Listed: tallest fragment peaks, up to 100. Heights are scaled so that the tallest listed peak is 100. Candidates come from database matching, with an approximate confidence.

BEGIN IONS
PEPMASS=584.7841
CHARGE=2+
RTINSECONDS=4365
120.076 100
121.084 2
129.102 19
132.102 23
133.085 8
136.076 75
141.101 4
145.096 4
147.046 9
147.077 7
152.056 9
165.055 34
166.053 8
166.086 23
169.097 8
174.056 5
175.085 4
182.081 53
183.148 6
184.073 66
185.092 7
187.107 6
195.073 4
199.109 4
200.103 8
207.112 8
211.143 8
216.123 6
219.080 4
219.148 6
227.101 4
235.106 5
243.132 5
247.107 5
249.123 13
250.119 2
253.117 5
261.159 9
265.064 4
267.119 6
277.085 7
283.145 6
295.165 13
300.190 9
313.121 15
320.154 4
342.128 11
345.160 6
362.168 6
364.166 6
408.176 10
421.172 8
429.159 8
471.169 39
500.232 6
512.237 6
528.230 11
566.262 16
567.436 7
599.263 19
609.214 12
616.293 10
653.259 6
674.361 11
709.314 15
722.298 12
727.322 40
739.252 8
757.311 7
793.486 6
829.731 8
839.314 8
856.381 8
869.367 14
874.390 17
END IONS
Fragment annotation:
182.081	y1
295.165	y2
185.092	b2
429.159	b4
528.230	b5
599.263	b6
727.322	b7
874.390	b8
709.314	b7-H2O
856.381	b8-H2O
500.232	a5
342.128	int PED
512.237	int PEDVA
136.076	imm(Y)
Top hit: SPEDVAQFLY
Posterior probability: 99%
Alternatives: none
Modifications: none | Formula: C54H77N11O18 | Backbone bonds with an ion: 7 of 9 | Organism: Homo sapiens | Order not shown by the fragments: S1-P2, E3-D4

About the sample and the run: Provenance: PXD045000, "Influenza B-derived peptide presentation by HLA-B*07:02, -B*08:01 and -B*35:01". Sample source (organism): Homo sapiens. Experimental condition: strain: C1R.B*35:01; material: B-lymphoblastoid cells; genotype: transfected with HLA-B*35:01; treatment: uninfected; extract: HLA class I peptides immunopurified with W6/32 antibody; fraction: pool 7. Enzyme field: none; sample not digested. The spectra were recorded on Q Exactive.